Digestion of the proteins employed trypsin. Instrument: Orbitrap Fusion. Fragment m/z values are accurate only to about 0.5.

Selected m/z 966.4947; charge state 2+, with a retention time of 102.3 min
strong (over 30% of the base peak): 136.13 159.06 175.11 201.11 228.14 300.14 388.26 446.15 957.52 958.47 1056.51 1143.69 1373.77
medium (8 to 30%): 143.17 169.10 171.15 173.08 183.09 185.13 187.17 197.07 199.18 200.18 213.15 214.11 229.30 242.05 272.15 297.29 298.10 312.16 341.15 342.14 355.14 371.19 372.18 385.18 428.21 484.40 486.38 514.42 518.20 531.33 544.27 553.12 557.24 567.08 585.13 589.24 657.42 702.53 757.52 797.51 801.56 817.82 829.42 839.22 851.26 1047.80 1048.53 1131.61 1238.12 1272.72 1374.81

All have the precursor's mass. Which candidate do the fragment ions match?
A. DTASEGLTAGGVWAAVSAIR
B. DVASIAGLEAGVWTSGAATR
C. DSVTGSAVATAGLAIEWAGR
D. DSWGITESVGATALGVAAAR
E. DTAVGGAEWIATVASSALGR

D, DSWGITESVGATALGVAAAR.

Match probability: 0.99
Annotation:
- immonium W, 159.06
- y(1), 175.11
- y(15), 1373.77
- y(13), 1143.69
- y(4), 388.26
- y(3)-NH3, 300.14
- y(2)-H2O, 228.14
- y(12), 1056.51
- b(4), 446.15
- y(6), 544.27
- y(9), 829.42
- y(15) 13C, 1374.81
- b(4)-H2O, 428.21
- y(4)-NH3 or b(3)-H2O, 371.19
- b(2)-H2O, 185.13
- y(7), 657.42
- y(14), 1272.72
- a(5), 531.33